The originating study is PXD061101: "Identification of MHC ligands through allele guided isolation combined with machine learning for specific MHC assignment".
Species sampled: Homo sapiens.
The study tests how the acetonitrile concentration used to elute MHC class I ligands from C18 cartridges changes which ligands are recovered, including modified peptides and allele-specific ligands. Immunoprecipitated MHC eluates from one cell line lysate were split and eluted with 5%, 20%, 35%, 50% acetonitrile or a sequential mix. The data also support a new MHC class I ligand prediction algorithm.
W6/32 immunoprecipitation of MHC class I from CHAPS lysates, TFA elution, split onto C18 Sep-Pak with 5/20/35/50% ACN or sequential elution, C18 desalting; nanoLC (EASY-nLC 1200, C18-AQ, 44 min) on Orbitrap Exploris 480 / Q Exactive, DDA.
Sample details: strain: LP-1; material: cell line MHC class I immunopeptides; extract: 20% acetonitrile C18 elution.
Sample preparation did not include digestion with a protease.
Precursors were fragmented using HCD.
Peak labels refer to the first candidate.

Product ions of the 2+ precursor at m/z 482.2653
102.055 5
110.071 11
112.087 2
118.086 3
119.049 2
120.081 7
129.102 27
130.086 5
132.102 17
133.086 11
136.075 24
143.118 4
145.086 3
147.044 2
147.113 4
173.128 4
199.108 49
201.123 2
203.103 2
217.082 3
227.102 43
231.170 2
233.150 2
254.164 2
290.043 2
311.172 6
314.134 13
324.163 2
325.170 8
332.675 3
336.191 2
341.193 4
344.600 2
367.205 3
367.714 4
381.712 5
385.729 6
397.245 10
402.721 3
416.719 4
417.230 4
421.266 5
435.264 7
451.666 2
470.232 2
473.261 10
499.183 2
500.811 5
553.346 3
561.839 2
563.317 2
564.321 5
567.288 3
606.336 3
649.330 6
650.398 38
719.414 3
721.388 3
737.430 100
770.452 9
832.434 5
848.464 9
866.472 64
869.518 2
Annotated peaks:
132.102  y1
397.245  y4
553.346  y5
650.398  y6
737.430  y7
866.472  y8
227.102  b2
314.134  b3
567.288  b5
332.675  b6^2
832.434  b8
416.719  b8^2
719.414  y7-H2O
848.464  y8-H2O
324.163  b6-NH3^2
199.108  a2
473.261  parent-H2O^2
217.082  int(ES)
341.193  int(SPR)
470.232  int(ESPR)
102.055  immonium E
112.087  immonium R-NH3
Ranking:
  PESPRPPAL [0.99]
Molecular formula: C43H70N12O13
Mass error: -2.6 ppm
Explained intensity: 64%
Bonds covered: 7 of 8
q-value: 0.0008
From protein: HCLS1-associated protein X-1 (HAX1, O00165)
Taxon: Homo sapiens
Neutral mass: 962.516 Da
Stretches of unproven order: P7-A8